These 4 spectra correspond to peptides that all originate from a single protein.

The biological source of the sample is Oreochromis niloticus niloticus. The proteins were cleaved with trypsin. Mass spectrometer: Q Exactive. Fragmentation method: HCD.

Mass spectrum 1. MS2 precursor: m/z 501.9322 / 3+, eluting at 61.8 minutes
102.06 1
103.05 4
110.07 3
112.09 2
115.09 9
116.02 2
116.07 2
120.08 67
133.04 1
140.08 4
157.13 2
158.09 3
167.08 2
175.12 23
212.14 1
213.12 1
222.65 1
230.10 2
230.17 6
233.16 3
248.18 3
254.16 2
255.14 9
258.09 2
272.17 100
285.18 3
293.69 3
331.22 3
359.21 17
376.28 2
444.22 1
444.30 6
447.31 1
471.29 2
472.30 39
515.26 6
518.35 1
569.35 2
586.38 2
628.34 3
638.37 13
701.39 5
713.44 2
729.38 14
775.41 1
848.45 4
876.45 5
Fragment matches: 102.06 immonium E; 112.09 immonium R-17; 120.08 immonium F; 133.04 immonium C(cam); 158.09 y1-17; 175.12 y1; 230.10 int(PC[+57.0215]-28); 230.17 whole tag; 254.16 y2-18; 255.14 y2-17; 258.09 int(PC[+57.0215]); 272.17 y2; 331.22 a1; 359.21 b1; 444.22 y4; 444.30 a2; 472.30 b2; 515.26 y5; 569.35 b3; 628.34 y6; 701.39 a4; 729.38 b4; 775.41 y7; 848.45 a5; 876.45 b5
Possible peptides:
* [+229.1629]-EIPC[+57.0215]FIAGDPR, probability 99%

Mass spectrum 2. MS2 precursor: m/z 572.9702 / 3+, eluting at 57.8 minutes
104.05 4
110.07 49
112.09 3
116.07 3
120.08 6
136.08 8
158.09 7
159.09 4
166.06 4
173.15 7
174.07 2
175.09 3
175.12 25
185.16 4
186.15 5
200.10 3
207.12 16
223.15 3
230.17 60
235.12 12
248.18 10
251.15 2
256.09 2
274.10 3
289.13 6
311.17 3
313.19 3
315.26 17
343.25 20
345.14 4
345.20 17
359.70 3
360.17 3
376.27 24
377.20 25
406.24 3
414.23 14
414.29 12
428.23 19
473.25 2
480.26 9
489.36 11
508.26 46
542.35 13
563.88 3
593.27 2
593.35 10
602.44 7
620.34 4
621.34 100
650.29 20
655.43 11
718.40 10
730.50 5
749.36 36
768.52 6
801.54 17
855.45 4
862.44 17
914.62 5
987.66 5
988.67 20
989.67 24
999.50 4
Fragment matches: 104.05 immonium M; 110.07 immonium H; 112.09 immonium R-17; 136.08 immonium Y; 158.09 y1-17; 175.12 y1; 207.12 int(PH-28); 223.15 int(HI-28); 230.17 whole tag; 235.12 int(PH); 251.15 int(HI); 256.09 int(GTD-18); 274.10 int(GTD); 289.13 y2-17; 345.14 int(GTDA); 345.20 b1; 360.17 y3-17; 377.20 y3; 428.23 b5(2+); 480.26 a2; 508.26 b2; 593.27 y5; 593.35 a3; 621.34 b3; 650.29 y6; 718.40 b4; 749.36 y7; 855.45 b5; 862.44 y8; 999.50 y9
Possible peptides:
* [+229.1629]-DYLPHIVGTDAMR, probability 99%

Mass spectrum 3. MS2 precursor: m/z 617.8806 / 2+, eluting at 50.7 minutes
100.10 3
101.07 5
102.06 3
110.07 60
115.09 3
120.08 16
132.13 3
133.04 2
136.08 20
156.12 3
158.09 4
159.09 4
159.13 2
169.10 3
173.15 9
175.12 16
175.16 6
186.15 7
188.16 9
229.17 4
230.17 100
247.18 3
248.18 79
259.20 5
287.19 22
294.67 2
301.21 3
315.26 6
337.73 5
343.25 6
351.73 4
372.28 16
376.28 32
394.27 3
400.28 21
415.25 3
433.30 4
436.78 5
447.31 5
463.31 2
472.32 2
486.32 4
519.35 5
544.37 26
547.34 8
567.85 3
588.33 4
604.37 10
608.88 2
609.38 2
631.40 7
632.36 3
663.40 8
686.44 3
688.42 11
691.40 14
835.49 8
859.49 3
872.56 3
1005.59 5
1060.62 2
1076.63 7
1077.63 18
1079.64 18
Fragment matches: 120.08 immonium F; 230.17 whole tag; 259.20 a1; 287.19 b1; 372.28 a2; 376.28 y1; 400.28 b2; 447.31 y2; 519.35 a3; 544.37 y3; 547.34 b3; 604.37 b4; 608.88 p-18(2+); 609.38 p-18(2+) M+1; 631.40 y4; 663.40 a5; 688.42 y5; 691.40 b5; 835.49 y6; 859.49 b7
Possible peptides:
* [+229.1629]-GLFGSPAK[+229.1629], probability 99%

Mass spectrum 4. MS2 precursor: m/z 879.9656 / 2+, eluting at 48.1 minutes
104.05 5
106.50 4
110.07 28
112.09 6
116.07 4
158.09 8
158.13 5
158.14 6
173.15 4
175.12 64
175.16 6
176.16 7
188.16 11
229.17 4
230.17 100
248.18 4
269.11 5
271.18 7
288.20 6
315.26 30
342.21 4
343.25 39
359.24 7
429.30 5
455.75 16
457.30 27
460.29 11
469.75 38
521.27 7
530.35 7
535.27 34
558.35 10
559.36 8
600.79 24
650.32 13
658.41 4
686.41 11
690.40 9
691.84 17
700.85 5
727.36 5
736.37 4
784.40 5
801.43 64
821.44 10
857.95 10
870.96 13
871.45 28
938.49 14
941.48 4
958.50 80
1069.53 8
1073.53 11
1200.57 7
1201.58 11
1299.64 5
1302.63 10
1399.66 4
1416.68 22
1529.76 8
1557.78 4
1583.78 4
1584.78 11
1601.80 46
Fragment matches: 104.05 immonium M; 110.07 immonium H; 112.09 immonium R-17; 158.09 y1-17; 175.12 y1; 230.17 whole tag; 269.11 int(HM); 271.18 y2-17; 288.20 y2; 315.26 a1; 342.21 y3-17; 343.25 b1; 359.24 y3; 429.30 a2; 457.30 b2; 460.29 y4; 469.75 b6(2+); 530.35 a3; 535.27 b7(2+); 558.35 b3; 559.36 y5; 600.79 b8(2+); 650.32 b9(2+); 658.41 a4; 686.41 b4; 690.40 y6; 691.84 b10-18(2+); 700.85 b10(2+); 727.36 b11-18(2+); 736.37 b11(2+); 784.40 b5-17; 801.43 b5; 821.44 y7; 870.96 p-18(2+); 871.45 p-17(2+); 938.49 b6; 941.48 y8-17; 958.50 y8; 1069.53 b7; 1073.53 y9; 1200.57 b8; 1201.58 y10; 1299.64 b9; 1302.63 y11; 1399.66 y12-17; 1416.68 y12
Possible peptides:
* [+229.1629]-LNTQDHMMVTALR, probability 99%

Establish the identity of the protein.
Myeloid-specific peroxidase (mpx, I3J6I9).

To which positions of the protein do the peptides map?
EIPCFIAGDPR (384-394), DYLPHIVGTDAMR (450-462), GLFGSPAK (539-546), LNTQDHMMVTALR (547-559).

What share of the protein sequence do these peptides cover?
Residue count: 45 covered of 810 total (6%).